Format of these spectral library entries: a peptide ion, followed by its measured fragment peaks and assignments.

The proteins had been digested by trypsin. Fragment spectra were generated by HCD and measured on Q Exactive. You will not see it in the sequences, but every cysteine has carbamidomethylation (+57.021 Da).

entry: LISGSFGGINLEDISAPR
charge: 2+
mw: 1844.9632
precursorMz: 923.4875
mass: [145.060, 175.119, 199.180, 201.123, 207.113, 214.082, 227.175, 228.134, 232.092, 235.107, 255.145, 258.144, 262.118, 269.186, 272.171, 274.118, 300.155, 301.227, 314.206, 327.166, 330.181, 331.140, 333.155, 343.208, 345.176, 347.207, 351.166, 361.150, 379.160, 418.172, 430.240, 440.250, 444.225, 447.222, 456.223, 457.182, 458.259, 464.250, 474.234, 475.193, 492.244, 493.203, 531.256, 543.324, 578.293, 588.276, 606.288, 658.351, 701.361, 719.371, 787.392, 900.477, 997.494, 1014.520, 1127.605, 1184.625, 1224.631, 1241.647, 1388.715, 1475.746, 1532.768, 1601.794, 1602.783, 1619.800]
i: [0.04, 0.06, 0.68, 0.06, 0.04, 0.07, 0.28, 0.05, 0.14, 0.03, 0.10, 0.04, 0.04, 0.03, 0.34, 0.04, 0.04, 0.04, 0.06, 0.11, 0.04, 0.03, 0.06, 0.16, 0.07, 0.04, 0.03, 0.11, 0.05, 0.06, 0.36, 0.04, 0.03, 0.03, 0.04, 0.03, 0.04, 0.04, 0.08, 0.10, 0.08, 0.03, 0.04, 0.51, 0.07, 0.05, 0.07, 0.28, 0.04, 0.04, 0.32, 0.22, 0.08, 0.73, 0.19, 0.40, 0.04, 1.00, 0.42, 0.14, 0.16, 0.04, 0.05, 0.48]
label: ["int. SG", "y1", "a2", "int. IS", "int. SF-28", "int. SGS-18", "b2", "int. IN", "int. SGS", "int. SF", "y2-17", "int. ISG", "int. FGG", null, "y2", null, null, null, "b3", null, null, null, null, "y3", "int. ISGS", null, null, null, "int. SGSF", null, "y4", "b5-18", null, null, null, null, "b5", null, null, null, null, null, null, "y5", null, null, null, "y6", "b8-18", "b8", "y7", "y8", "y9-17", "y9", "y10", "y11", "y12-17", "y12", "y13", "y14", "y15", "y16-18", "y16-17", "y16"]
How sure: 0.95

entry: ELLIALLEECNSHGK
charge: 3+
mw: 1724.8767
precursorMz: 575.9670
mass: [129.102, 130.086, 141.066, 147.112, 157.133, 170.117, 173.128, 183.149, 185.128, 197.128, 199.180, 201.123, 204.134, 211.143, 215.139, 225.123, 227.175, 229.154, 243.133, 245.077, 253.191, 298.212, 310.212, 338.207, 340.259, 341.194, 356.217, 383.302, 407.244, 411.296, 423.295, 427.254, 428.225, 451.290, 463.787, 471.689, 480.695, 511.287, 519.226, 522.329, 537.237, 542.267, 593.779, 603.346, 610.356, 612.819, 629.298, 685.837, 702.297, 712.871, 716.428, 757.254, 813.333, 813.481, 831.340, 866.473, 867.471, 926.566, 942.373, 960.383, 1055.454, 1073.467, 1186.554, 1257.588]
i: [0.20, 0.05, 0.05, 0.09, 0.43, 0.06, 0.13, 0.13, 0.63, 0.31, 0.97, 0.08, 0.22, 0.06, 1.00, 0.10, 0.89, 0.06, 0.52, 0.08, 0.08, 0.50, 0.07, 0.19, 0.07, 0.18, 0.12, 0.05, 0.41, 0.05, 0.08, 0.10, 0.12, 0.07, 0.07, 0.13, 0.09, 0.11, 0.07, 0.07, 0.33, 0.09, 0.16, 0.13, 0.06, 0.06, 0.23, 0.06, 0.27, 0.05, 0.10, 0.05, 0.09, 0.68, 0.39, 0.07, 0.09, 0.13, 0.14, 0.67, 0.05, 0.45, 0.09, 0.14]
label: ["y1-18", "y1-17", null, "y1", "int. IA-28", null, null, null, "int. IA", null, null, null, "y2", null, "a2", "b2-18", null, null, "b2", null, null, "int. LIA", null, "b3-18", null, "y3", "b3", null, null, "int. LLIA", null, "int. ALLE", "y4", "b4-18", null, "y8-18^2", "y8^2", null, null, "b5-18", "y9^2", "y5", "y10^2", null, null, null, "y11^2", "y12^2", "y6", null, null, null, "y7-18", null, "y7", null, null, null, "y8-18", "y8", "y9-18", "y9", "y10", "y11"]
How sure: 0.99

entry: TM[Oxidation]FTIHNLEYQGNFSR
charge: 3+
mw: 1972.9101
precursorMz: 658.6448
mass: [136.076, 147.113, 150.055, 151.063, 157.097, 167.081, 168.065, 169.133, 175.119, 181.097, 185.092, 197.128, 199.180, 214.053, 215.139, 227.175, 228.134, 249.090, 251.150, 252.109, 262.150, 292.129, 328.222, 353.218, 365.193, 374.178, 399.200, 409.219, 431.199, 457.251, 466.240, 471.270, 494.235, 495.252, 499.265, 518.228, 523.261, 545.775, 580.283, 613.308, 674.809, 682.819, 683.348, 691.313, 708.339, 726.392, 782.415, 793.375, 854.910, 855.425, 863.419, 871.404, 892.439, 925.497, 983.428, 989.495, 1000.446, 1026.547, 1090.543, 1103.515, 1113.531, 1210.550, 1227.576, 1364.634]
i: [0.64, 0.13, 0.25, 0.32, 0.29, 0.12, 0.11, 0.17, 0.22, 0.11, 0.23, 0.11, 0.66, 0.57, 0.12, 0.52, 0.11, 0.57, 0.11, 0.24, 0.11, 0.09, 0.14, 0.15, 0.12, 0.09, 0.18, 0.11, 0.23, 0.13, 0.09, 0.09, 0.13, 0.52, 0.13, 0.13, 0.10, 0.26, 1.00, 0.21, 0.09, 0.26, 0.90, 0.26, 0.53, 0.10, 0.16, 0.24, 0.10, 0.11, 0.18, 0.81, 0.12, 0.23, 0.10, 0.46, 0.47, 0.11, 0.24, 0.14, 0.27, 0.10, 0.34, 0.12]
label: ["Y immonium", null, null, null, null, null, null, null, "y1", null, "b2-64", "int. TI-18", null, null, "int. TI", null, "int. NL", "b2", "int. IH", "int. HN", "y2", "int. YQ", null, null, "int. IHN", "b6^2", null, "y3", "b7^2", null, "int. TIHN", null, "int. HNLE", null, "int. FTIH", null, "y4", null, "y5", null, null, "y11^2", "b6-64", "y6-17", "y6", null, null, null, "y14-17^2", null, "y14^2", "y7", null, null, "y8-17", null, "y8", null, null, "b9", "y9", "y10-17", "y10", "y11"]
How sure: 0.99

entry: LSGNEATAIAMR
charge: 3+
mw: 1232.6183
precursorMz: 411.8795
mass: [86.097, 87.056, 102.055, 104.053, 112.087, 116.071, 120.081, 127.086, 129.102, 130.086, 136.075, 145.060, 145.097, 147.112, 155.045, 155.081, 157.133, 158.092, 172.071, 173.092, 173.128, 174.069, 175.090, 175.119, 185.128, 199.180, 201.087, 201.123, 203.084, 226.082, 244.092, 245.643, 259.103, 260.197, 263.138, 284.087, 289.132, 301.113, 306.159, 315.130, 328.155, 342.159, 360.169, 370.135, 371.119, 372.187, 377.195, 388.146, 414.163, 442.156, 456.207, 459.182, 484.202, 490.280, 501.230, 561.317, 572.266, 621.394, 638.275, 655.301, 662.364, 715.390, 733.395, 844.431]
i: [1.00, 0.07, 0.09, 0.03, 0.02, 0.02, 0.04, 0.03, 0.03, 0.02, 0.07, 0.04, 0.07, 0.03, 0.02, 0.04, 0.12, 0.06, 0.06, 0.11, 0.11, 0.02, 0.04, 0.25, 0.06, 0.02, 0.05, 0.07, 0.03, 0.02, 0.05, 0.04, 0.05, 0.03, 0.03, 0.03, 0.07, 0.05, 0.09, 0.02, 0.04, 0.02, 0.06, 0.02, 0.02, 0.04, 0.48, 0.06, 0.02, 0.03, 0.04, 0.02, 0.04, 0.32, 0.10, 0.26, 0.02, 0.02, 0.02, 0.03, 0.20, 0.08, 0.02, 0.03]
label: ["L/I immonium", "N immonium", "E immonium", "M immonium", "R-17 immonium", null, null, null, null, null, null, "int. SG", "int. AT-28", null, null, "int. AT-18", "int. AI-28", "y1-17", "int. GN", "int. AT", "a2", null, "int. AM-28", "y1", "int. AI", null, "int. EA", "b2", "int. AM", "int. NE-18", "int. NE", "y4^2", "int. SGN", null, null, null, "y2-17", "int. GNE", "y2", "int. NEA", null, null, "y3-17", null, null, "b4", "y3", "int. SGNE", null, null, null, null, "b5-17", "y4", "b5", "y5", "b6", null, null, "b7-18", "y6", "y7-18", "y7", "y8-18"]
How sure: 0.99

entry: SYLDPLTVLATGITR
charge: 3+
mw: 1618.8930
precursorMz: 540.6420
mass: [120.081, 129.102, 130.086, 136.076, 143.118, 147.113, 157.133, 158.092, 171.113, 173.128, 175.119, 178.086, 183.149, 185.128, 185.165, 201.123, 204.134, 211.144, 213.160, 214.119, 223.108, 228.134, 229.118, 249.160, 251.102, 258.145, 259.139, 268.165, 276.167, 294.181, 312.191, 314.182, 315.166, 326.171, 332.193, 358.212, 389.250, 392.181, 393.249, 409.208, 411.260, 429.249, 446.272, 479.215, 488.283, 508.278, 545.304, 547.320, 562.346, 576.267, 600.347, 618.357, 658.388, 690.363, 713.429, 731.440, 772.387, 790.398, 821.452, 830.510, 889.467, 913.547, 931.555, 1039.557]
i: [0.33, 0.16, 0.06, 0.54, 0.09, 0.08, 0.06, 0.05, 0.05, 0.36, 0.17, 0.06, 0.31, 0.06, 0.07, 0.20, 0.09, 0.24, 0.04, 0.05, 1.00, 0.05, 0.06, 0.06, 0.27, 0.12, 0.11, 0.05, 0.06, 0.21, 0.11, 0.05, 0.09, 0.05, 0.10, 0.06, 0.05, 0.04, 0.08, 0.08, 0.05, 0.05, 0.31, 0.06, 0.05, 0.04, 0.35, 0.45, 0.04, 0.05, 0.07, 0.59, 0.09, 0.05, 0.07, 0.36, 0.11, 0.09, 0.08, 0.10, 0.09, 0.06, 0.16, 0.05]
label: [null, null, null, "Y immonium", "int. GI-28", null, "int. LA-28", "y1-17", "int. GI", null, "y1", null, "int. PL-28", "int. LA", "int. VL-28", null, null, "int. PL", "int. VL", null, "a2", null, "int. LD", null, "b2", null, "y2-17", null, "y2", "int. PLT-18", "int. PLT", null, null, "int. LDP", null, null, "y3", "int. YLD", null, null, "int. PLTV", "y4-17", "y4", "b4", null, null, null, "y5", "y11-18^2", "b5", "y6-18", "y6", null, null, "y7-18", "y7", "b7-18", "b7", null, "y8", "b8", "y9-18", "y9", null]
How sure: 0.99